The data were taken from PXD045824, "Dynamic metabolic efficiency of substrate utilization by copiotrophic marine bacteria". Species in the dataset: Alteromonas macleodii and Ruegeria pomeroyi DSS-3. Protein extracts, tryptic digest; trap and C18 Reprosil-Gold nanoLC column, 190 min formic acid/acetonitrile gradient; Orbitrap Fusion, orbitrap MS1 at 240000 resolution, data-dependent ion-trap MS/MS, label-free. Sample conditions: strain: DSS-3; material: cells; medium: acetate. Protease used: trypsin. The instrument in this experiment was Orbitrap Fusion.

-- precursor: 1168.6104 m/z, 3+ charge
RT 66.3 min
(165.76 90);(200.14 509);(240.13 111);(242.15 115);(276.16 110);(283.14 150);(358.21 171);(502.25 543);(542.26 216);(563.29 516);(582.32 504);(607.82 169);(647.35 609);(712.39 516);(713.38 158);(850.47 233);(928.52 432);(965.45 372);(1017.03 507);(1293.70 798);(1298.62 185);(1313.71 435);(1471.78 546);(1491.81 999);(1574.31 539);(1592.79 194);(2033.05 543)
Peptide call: SAAKPAAATTTTAAVSAPGAGSATPTPPSATKPLPEEK
Posterior probability: 0.60
Other candidates: another sequence or form, 0.40
Neutral mass: 3502.809 Da
Labelled peaks: 276.16 y2, 502.25 y4, 712.39 y6, 1293.70 y12, 647.35 y12(2+), 1491.81 y14, 2033.05 y21, 1017.03 y21(2+), 358.21 b4, 607.82 b14(2+), 1313.71 b15, 1471.78 b17, 563.29 b13-18(2+), 200.14 int. AK, 240.13 int. PAA, 242.15 int. AAV, 283.14 int. PGAG, 582.32 int. PPSATK